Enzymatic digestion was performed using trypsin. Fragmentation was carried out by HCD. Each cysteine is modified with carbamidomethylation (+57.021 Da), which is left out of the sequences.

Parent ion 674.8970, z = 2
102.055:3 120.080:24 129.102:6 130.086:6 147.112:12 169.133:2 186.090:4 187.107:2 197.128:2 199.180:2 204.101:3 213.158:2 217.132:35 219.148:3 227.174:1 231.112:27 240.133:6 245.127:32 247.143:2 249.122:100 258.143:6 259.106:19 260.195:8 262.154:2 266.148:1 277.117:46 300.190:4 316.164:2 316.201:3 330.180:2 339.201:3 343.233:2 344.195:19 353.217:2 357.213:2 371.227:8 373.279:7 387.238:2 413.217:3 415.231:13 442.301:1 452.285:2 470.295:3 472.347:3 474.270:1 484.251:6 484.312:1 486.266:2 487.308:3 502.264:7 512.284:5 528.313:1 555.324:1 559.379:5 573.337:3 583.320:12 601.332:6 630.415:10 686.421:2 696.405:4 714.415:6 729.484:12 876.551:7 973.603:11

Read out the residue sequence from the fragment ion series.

The uncharged mass of the precursor at m/z 674.8970 (2+) is 1347.779 Da.

With water plus a proton (19.018) as the starting point, the y ladder from the C-terminus reads:
y1 147.112: +128.094 = K
y2 260.195: +113.083 = L/I
y3 373.279: +113.084 = L/I
y4 472.347: +99.068 = V
y5 559.379: +87.032 = S
y6 630.415: +71.036 = A
y7 729.484: +99.069 = V
y8 876.551: +147.067 = F
y9 973.603: +97.052 = P
Subtract the last y ion from the whole peptide (MH+): 375.18 = a gap that this step does not resolve

From these steps alone: [375.18]PFVASVLLK. I and L are not distinguished.

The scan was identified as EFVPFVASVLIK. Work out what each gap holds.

375.18 Da is EFV, whose residues add up to 375.179.
Peptide mass: 1347.780 Da (calculated).

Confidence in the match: 0.99
Assigned peaks:
| m/z | ion |
|---|---|
| 249.122 | a2 |
| 277.117 | b2 |
| 217.132 | int(PF-28) |
| 245.127 | int(PF) |
| 120.080 | imm F |
| 259.106 | b2-18 |
| 344.195 | int(FVP) |
| 415.231 | int(PFVA) |
| 729.484 | y7 |
| 147.112 | y1 |
| 973.603 | y9 |
| 630.415 | y6 |
| 371.227 | int(ASVL) |
| 260.195 | y2 |
| 876.551 | y8 |
| 502.264 | int(PFVAS) |
| 373.279 | y3 |
| 240.133 | int(VAS-18) |
| 258.143 | int(VAS) |
| 129.102 | y1-18 |
| 130.086 | y1-17 |
| 601.332 | int(PFVASV) |
| 559.379 | y5 |
| 300.190 | int(SVL) |
| 487.308 | y9(2+) |
| 102.055 | a1 |
| 219.148 | int(FV-28) |
| 472.347 | y4 |
| 213.158 | int(VL) |
| 247.143 | int(FV) |
| 197.128 | int(VP) |
| 357.213 | int(VASV) |
| 199.180 | int(LI-28) |
| 187.107 | int(SV) |
| 169.133 | int(VP-28) |
| 227.174 | int(LI) |